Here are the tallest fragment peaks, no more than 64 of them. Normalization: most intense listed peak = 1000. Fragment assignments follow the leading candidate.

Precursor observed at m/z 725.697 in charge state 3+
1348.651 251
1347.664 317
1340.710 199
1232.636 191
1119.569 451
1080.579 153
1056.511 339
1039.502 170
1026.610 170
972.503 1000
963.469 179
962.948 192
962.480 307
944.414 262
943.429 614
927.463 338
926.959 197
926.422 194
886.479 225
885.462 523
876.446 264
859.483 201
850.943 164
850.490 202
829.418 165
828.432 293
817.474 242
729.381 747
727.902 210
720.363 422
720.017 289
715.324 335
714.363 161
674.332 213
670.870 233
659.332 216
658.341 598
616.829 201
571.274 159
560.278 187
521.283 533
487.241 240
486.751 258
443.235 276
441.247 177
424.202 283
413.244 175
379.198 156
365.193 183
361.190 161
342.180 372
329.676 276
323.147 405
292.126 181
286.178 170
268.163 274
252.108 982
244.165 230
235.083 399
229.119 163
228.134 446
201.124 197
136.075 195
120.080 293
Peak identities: 120.080 is imm F, 136.075 is imm Y, 201.124 is LD-CO internal, 228.134 is GVA internal, 229.119 is LD internal, 235.083 is b2-NH3, 252.108 is b2, 323.147 is b3, 329.676 is y6++, 365.193 is y7++, 424.202 is b4, 443.235 is y9++, 486.751 is y10++, 521.283 is y5, 560.278 is y11++, 616.829 is y12++, 658.341 is y6, 674.332 is b12++, 715.324 is b6, 720.017 is parent-NH3+++, 729.381 is y7, 828.432 is y8, 876.446 is y16++, 885.462 is y9, 926.959 is y17++, 927.463 is y17++ 13C, 943.429 is b8, 962.480 is y18++, 972.503 is y10, 1039.502 is b9-NH3, 1056.511 is b9, 1119.569 is y11, 1232.636 is y12, 1347.664 is y13
Rank 1: NHATYQLDLFSGVAHGFAAR [0.99]
Modified residues: none
Elemental formula: C98H143N29O28
Bonds covered: 13 of 19
Peptide ends: one end was not made by the enzyme

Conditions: Proteins were subjected to digestion with trypsin. The fragments were produced by HCD.